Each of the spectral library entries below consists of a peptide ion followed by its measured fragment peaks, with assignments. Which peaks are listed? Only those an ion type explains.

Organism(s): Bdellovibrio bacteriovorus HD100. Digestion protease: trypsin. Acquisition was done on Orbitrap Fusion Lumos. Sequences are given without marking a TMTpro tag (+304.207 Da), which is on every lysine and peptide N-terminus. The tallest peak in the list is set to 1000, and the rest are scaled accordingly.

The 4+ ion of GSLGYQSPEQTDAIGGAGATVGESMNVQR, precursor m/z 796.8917
136.08 / 286 imm. Y
175.12 / 82 y1+
216.10 / 31 internal QS
227.10 / 67 internal PE
286.15 / 47 y2-NH3+
292.13 / 50 internal YQ
303.18 / 80 y2+
355.16 / 174 internal PEQ
402.24 / 44 y3+
442.19 / 43 internal QSPE
449.27 / 106 b2+
456.21 / 42 internal PEQT
499.27 / 95 y4-NH3+
516.29 / 119 y4+
534.36 / 30 a3+
562.35 / 215 b3+
571.23 / 124 internal PEQTD
619.37 / 754 b4+
642.27 / 95 internal PEQTDA
647.33 / 100 y5+
734.36 / 270 y6+
754.44 / 110 a5+
782.44 / 440 b5+
863.40 / 169 y7+
882.50 / 47 a6+
903.40 / 58 y8-NH3+
910.49 / 362 b6+
920.42 / 1000 y8+
969.53 / 60 a7+
979.52 / 92 b7-H2O+
997.53 / 458 b7+
1019.49 / 252 y9+
1120.54 / 200 y10+
1191.58 / 44 y11+
1223.62 / 49 b9+
1230.58 / 30 y12-H2O+
1248.60 / 125 y12+
1376.66 / 39 y14+
1415.67 / 33 y15-H2O+
1416.67 / 36 y15-H2O+ M+1
1433.68 / 137 y15+
1546.76 / 29 y16+
Reliability: confident, 99%

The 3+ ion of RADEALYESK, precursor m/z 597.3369
136.08 / 455 imm. Y
293.11 / 97 internal YE
305.21 / 165 tag ion
324.19 / 1000 b3++
388.71 / 374 b4++
424.23 / 453 b5++
451.32 / 501 y1+
480.77 / 607 b6++
538.35 / 982 y2+
562.31 / 332 b7++
626.83 / 446 b8++
630.35 / 186 b3-NH3+
647.38 / 291 b3+
649.39 / 146 y3-H2O+
667.39 / 626 y3+
670.34 / 110 b9++
759.39 / 264 b4-NH3+
776.42 / 271 b4+
932.55 / 329 a6+
943.52 / 254 b6-NH3+
960.54 / 358 b6+
1095.61 / 140 a7+
1123.61 / 137 b7+
1143.62 / 92 y7+
1224.66 / 137 a8+
1225.66 / 143 a8+ M+1
1252.65 / 226 b8+
1311.68 / 91 y9-H2O+
1339.69 / 88 b9+
1340.69 / 93 b9+ M+1
Reliability: confident, 99%